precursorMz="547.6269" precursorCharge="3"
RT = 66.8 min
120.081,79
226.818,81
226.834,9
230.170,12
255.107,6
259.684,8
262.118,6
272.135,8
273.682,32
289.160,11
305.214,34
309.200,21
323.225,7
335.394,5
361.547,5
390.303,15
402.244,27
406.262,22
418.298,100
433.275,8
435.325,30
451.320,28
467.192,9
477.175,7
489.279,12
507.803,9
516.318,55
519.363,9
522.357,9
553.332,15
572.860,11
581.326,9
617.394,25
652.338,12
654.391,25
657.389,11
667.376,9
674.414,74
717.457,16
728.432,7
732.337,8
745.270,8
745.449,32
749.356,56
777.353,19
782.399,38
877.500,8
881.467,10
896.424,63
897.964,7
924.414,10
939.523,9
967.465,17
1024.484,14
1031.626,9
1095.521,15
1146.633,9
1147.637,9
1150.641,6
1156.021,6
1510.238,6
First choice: (+304.21)-LQAGAFN(-17.03)YSLNR 75%
Marked peaks: imm. F (120.081), y2-NH3+ (272.135), y2+ (289.160), whole tag (305.214), a1+ (390.303), y3+ (402.244), b1+ (418.298), y4+ (489.279), b3+ (617.394), y5+ (652.338), b4-NH3+ (657.389), b4+ (674.414), a5+ (717.457), b5-NH3+ (728.432), y6-NH3+ (732.337), b5+ (745.449), y6+ (749.356), y7+ (896.424), y8+ (967.465), y9+ (1024.484), y10+ (1095.521)

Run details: Protease for the digest: trypsin. Acquired on Orbitrap Fusion Lumos.